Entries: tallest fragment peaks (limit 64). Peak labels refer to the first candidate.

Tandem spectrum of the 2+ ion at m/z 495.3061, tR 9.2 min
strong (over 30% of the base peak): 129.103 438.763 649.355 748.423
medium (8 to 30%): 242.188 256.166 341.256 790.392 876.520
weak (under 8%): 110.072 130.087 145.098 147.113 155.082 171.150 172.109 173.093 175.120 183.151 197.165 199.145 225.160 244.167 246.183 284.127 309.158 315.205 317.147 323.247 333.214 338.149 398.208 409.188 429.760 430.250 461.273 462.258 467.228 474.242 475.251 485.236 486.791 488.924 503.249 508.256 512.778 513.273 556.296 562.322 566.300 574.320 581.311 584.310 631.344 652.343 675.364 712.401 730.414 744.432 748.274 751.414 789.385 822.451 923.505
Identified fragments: 147.11 is y1 +K, 246.18 is y2 +V, 333.21 is y3 +S, 461.27 is y5 +GA, 562.32 is y6 +T, 649.36 is y7 +S, 748.42 is y8 +V, 876.52 is y9 +K, 438.76 is y9 2+, 242.19 is b2 +IK, 341.26 is b3 +V, 744.43 is b8, 129.10 is y1-H2O, 130.09 is y1-NH3, 315.21 is y3-H2O, 631.34 is y7-H2O, 730.41 is y8-H2O, 429.76 is y9-H2O 2+, 430.25 is y9-NH3 2+, 225.16 is b2-NH3, 323.25 is b3-H2O, 256.17 is b5-H2O 2+, 486.79 is precursor-NH3 2+, 317.15 is internal STGA
Leading candidate: IKVSTGASVK
Conf.: 0.99
PTMs: none; Molecular formula: C43H80N12O14; Mass error: +6.0 ppm; Explained intensity: 81%; Bond coverage: 8 of 9; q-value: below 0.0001; Protein: Pyruvate carboxylase subunit B (pycB, Q6M0D1); Residues: 514-523; Organism: Methanococcus maripaludis; Precursor neutral mass: 988.598 Da; Residues whose order the peaks leave open: G6-A7
Likely interfering peptide: QATASTTAVAHEAPK/3 at m/z 494.93, with 244.17 is y2, 581.31 is y5, 652.34 is y6, 751.41 is y7, 822.45 is y8

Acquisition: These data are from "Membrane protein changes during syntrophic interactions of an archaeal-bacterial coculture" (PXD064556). The study covers Nitratidesulfovibrio vulgaris str. Hildenborough and Methanococcus maripaludis S2. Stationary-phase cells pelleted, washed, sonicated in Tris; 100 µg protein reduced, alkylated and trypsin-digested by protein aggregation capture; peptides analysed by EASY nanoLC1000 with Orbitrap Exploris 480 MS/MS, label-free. Sample details: material: whole cells; medium: CCMA medium, anaerobic, 37 °C; time: stationary phase. Cleavage enzyme: trypsin. Spectra were acquired by HCD fragmentation; the instrument was Orbitrap Exploris 480.